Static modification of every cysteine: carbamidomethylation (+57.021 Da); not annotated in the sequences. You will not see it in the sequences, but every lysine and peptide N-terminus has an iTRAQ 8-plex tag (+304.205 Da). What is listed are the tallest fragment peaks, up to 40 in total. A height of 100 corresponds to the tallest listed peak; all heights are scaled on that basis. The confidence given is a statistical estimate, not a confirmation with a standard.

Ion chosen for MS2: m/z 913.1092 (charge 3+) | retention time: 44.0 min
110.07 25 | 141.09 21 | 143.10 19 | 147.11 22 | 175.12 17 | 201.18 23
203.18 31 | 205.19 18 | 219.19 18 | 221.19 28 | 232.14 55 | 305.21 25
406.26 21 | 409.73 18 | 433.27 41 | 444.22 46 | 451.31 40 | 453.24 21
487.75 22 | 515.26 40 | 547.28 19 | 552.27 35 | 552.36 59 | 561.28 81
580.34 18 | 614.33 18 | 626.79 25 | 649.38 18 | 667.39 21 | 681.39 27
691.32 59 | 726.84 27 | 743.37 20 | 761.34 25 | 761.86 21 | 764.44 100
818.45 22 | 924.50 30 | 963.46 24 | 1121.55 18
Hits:
  QFTHSSEMEASADTFPDTK | 0.99
Modifications: only the fixed ones
Calculated monoisotopic mass: 2736.3162 Da
Intensity explained: 59%
Neutral mass: 2736.306 Da
Residues the ladder does not order: S6-E7, S11-F15
Ion assignments: 110.07 = immonium H; 409.73 = b4(2+); 433.27 = b1; 451.31 = y1; 453.24 = b5(2+); 487.75 = b6-H2O(2+); 552.27 = b7-H2O(2+); 552.36 = y2; 561.28 = b7(2+); 580.34 = b2; 626.79 = b8(2+); 649.38 = y3-H2O; 667.39 = y3; 681.39 = b3; 691.32 = b9(2+); 726.84 = b10(2+); 743.37 = y11(2+); 761.34 = b11-H2O(2+); 764.44 = y4; 818.45 = b4; 1121.55 = b7

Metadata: Sample: Sus scrofa domesticus. Recorded for this sample: run type: fraction series; strain: Duroc x Landrace x Large White crossbred; material: longissimus dorsi skeletal muscle; multiplexed diets: control (1.31% lysine), lysine deficiency (0.83% lysine), lysine rescue, pooled reference; fraction: 8. Digestion protease: trypsin. Precursors were fragmented using HCD; instrument: Orbitrap Fusion.